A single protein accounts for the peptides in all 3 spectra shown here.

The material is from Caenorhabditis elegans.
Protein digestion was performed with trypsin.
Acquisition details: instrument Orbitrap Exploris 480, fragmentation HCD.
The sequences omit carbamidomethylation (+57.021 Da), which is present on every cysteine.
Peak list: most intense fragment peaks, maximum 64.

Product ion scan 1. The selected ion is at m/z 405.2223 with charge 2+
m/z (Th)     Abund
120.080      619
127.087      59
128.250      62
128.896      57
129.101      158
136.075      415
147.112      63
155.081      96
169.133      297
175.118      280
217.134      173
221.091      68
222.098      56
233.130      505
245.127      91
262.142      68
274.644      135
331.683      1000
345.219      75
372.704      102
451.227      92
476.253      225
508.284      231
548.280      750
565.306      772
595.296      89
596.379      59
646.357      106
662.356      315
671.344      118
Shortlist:
* FPGYIGR (high, 90%)
Matched peaks:
- 175.118: y1 +R
- 345.219: y3 +IG
- 508.284: y4 +Y
- 565.306: y5 +G
- 662.356: y6 +P
- 331.683: y6++
- 245.127: b2 +FP
- 548.280: y5-NH3
- 274.644: y5-NH3++
- 217.134: a2
- 127.087: int(PG-CO)
- 155.081: int(PG)
- 221.091: int(GY)
- 120.080: imm F
- 136.075: imm Y

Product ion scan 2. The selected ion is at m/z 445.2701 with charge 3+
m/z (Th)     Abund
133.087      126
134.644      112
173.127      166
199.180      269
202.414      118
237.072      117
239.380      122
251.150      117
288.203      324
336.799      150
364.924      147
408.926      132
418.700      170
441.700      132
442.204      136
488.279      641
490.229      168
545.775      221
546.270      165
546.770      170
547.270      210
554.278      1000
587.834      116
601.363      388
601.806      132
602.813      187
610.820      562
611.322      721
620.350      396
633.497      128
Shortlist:
* LHIQQILAELR (very high, 99%)
Matched peaks:
- 288.203: y2 +LR
- 488.279: y4 +AE
- 601.363: y5 +L
- 251.150: b2 +LH
- 620.350: b5 +IQQ

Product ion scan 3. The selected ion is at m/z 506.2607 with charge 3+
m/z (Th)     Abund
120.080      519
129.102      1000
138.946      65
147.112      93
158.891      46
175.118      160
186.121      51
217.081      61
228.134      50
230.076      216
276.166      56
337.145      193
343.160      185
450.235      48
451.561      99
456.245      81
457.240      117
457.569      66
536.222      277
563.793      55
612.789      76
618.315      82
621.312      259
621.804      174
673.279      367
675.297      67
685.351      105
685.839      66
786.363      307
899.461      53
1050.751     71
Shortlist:
* FKDNLLIHSCNR (very high, 99%)
Matched peaks:
- 175.118: y1 +R
- 536.222: y4 +SCN
- 673.279: y5 +H
- 337.145: y5++
- 786.363: y6 +I
- 899.461: y7 +L
- 450.235: y7++
- 563.793: y9++ +NL
- 621.312: y10++ +D
- 685.351: y11++ +K
- 276.166: b2 +FK
- 618.315: b5 +DNL
- 612.789: y10-NH3++
- 228.134: int(NL)
- 230.076: int(DN)
- 343.160: int(DNL)
- 456.245: int(DNLL)
- 120.080: imm F

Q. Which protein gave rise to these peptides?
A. E3 ubiquitin-protein ligase UBR5 (ubr-5, G5EDT9).